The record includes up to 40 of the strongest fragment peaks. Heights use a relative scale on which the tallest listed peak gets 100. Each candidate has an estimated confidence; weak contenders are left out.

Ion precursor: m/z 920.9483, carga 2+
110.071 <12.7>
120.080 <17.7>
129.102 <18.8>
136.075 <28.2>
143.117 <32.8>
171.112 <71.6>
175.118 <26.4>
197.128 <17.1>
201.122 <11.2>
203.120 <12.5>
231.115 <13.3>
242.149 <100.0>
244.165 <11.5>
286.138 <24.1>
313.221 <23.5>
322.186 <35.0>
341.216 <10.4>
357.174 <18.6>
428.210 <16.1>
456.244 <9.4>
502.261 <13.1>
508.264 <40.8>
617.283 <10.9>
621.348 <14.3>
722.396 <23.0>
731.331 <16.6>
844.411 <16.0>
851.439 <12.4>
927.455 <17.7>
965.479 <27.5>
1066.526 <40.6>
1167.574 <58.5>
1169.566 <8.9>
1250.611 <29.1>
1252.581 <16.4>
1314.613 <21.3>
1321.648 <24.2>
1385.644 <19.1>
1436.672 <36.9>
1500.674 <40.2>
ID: VAAVDAM[Oxidation]TTNETLWFR (0.99)
Chemical formula: C81H125N21O26S | Intensity explained: 76% | Bonds covered: 14 of 15 | From protein: Chemotaxis protein methyltransferase 1 (cheR1, Q9KQ06) | Taxon: Vibrio cholerae | Measured neutral mass: 1839.882 Da | Order not shown by the fragments: V1-A2
Fragment matches:
242.15 → b3
171.11 → b2
1167.57 → y9
508.26 → y3
1066.53 → y8
1500.67 → y12
1436.67 → y12-CH4SO
322.19 → y2
143.12 → a2
1250.61 → y10-CH4SO
965.48 → y7
175.12 → y1
1321.65 → y11-CH4SO
286.14 → AVD internal
313.22 → a4
722.40 → y5
1314.61 → y10
1385.64 → y11
357.17 → AAVD internal
120.08 → Imm-F
621.35 → y4
851.44 → y6
341.22 → b4
456.24 → b5

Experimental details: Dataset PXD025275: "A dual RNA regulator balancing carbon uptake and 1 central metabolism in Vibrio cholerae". Sample from Vibrio cholerae O1 biovar El Tor str. N16961. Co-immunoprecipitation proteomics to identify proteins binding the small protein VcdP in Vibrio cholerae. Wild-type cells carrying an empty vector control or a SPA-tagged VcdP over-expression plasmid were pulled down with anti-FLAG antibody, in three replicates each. Conditions of this sample: material: cell lysate immunoprecipitate; genotype: wild type with empty vector control; treatment: anti-FLAG pull-down; medium: LB; time: mid-log phase. Digestion: trypsin. Note that the data were acquired on Q Exactive Plus with HCD fragmentation.